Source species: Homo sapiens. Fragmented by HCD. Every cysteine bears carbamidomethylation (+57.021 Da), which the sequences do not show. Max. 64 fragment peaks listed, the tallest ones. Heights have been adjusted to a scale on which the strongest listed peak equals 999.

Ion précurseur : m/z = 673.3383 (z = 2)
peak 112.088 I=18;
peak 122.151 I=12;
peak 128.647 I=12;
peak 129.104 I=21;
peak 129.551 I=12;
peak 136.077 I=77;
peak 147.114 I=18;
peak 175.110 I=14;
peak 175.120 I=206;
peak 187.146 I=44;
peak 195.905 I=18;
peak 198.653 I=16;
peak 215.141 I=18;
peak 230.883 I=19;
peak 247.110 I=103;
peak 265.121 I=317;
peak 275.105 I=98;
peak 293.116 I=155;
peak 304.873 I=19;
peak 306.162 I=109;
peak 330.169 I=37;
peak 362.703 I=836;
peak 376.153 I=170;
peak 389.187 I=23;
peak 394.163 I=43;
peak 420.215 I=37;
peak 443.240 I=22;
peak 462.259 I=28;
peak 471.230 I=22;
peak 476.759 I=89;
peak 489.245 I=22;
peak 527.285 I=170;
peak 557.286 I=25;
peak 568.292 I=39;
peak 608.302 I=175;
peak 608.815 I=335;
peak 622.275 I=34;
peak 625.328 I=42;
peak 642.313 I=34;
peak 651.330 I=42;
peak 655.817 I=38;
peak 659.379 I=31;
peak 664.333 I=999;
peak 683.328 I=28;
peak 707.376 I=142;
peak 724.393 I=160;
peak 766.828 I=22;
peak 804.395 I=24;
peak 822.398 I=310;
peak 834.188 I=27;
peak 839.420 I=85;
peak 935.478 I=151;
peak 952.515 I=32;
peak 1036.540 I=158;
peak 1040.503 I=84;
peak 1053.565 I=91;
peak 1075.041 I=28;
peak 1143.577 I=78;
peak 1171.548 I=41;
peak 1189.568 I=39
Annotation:
* 306.162 = y3
* 462.259 = y4
* 625.328 = y5
* 724.393 = y6
* 362.703 = y6^2
* 839.420 = y7
* 420.215 = y7^2
* 952.515 = y8
* 476.759 = y8^2
* 1053.565 = y9
* 527.285 = y9^2
* 608.815 = y10^2
* 293.116 = b2
* 394.163 = b3
* 622.275 = b5
* 1040.503 = b8
* 608.302 = y5-NH3
* 707.376 = y6-NH3
* 822.398 = y7-NH3
* 935.478 = y8-NH3
* 1036.540 = y9-NH3
* 275.105 = b2-H2O
* 376.153 = b3-H2O
* 568.292 = b9-H2O^2
* 265.121 = a2
* 664.333 = p-H2O^2
* 187.146 = int. TL-CO
* 215.141 = int. TL
* 112.088 = imm(R-NH3)
* 136.077 = imm(Y)
Rank 1: EYTLDVYRLSS
Reliability: very strong
Runners-up: none in contention
Mods: none | Formula: C60H92N14O21 | Calculated monoisotopic mass: 1344.6561 Da | Precursor mass error: +4.4 ppm | Share of listed intensity explained: 83% | Backbone bonds with an ion: 8 of 10 | Organism: Homo sapiens